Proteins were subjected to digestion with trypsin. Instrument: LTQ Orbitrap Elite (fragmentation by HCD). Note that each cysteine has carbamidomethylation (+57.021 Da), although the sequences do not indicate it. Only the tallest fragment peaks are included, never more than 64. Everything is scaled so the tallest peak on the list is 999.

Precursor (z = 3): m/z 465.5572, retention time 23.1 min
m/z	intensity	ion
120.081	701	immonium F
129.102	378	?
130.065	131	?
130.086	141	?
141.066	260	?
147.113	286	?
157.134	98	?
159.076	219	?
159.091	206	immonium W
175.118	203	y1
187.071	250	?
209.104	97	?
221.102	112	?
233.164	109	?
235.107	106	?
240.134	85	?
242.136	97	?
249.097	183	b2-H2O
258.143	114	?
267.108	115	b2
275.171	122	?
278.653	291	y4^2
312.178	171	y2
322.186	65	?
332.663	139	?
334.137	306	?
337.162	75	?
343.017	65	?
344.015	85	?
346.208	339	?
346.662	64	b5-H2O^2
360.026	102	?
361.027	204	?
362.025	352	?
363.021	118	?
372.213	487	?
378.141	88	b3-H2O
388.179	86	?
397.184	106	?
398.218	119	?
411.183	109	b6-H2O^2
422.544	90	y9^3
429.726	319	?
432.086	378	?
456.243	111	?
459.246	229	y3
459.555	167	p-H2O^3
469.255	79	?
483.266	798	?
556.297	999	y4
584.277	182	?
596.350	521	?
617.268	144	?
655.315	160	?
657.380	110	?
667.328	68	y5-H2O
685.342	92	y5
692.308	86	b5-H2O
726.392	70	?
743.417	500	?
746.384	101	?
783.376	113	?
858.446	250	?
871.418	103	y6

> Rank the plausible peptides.
EHEKWEPFHR [0.99]
Further peaks fit a co-eluting peptide: ADFLHAQK (2+, m/z 465.24): y1 147.113, b2 187.071, y2 275.171, b3 334.137, y3 346.208, y4 483.266, b5 584.277, y5 596.350, b6 655.315, y6 743.417, b7 783.376, y7 858.446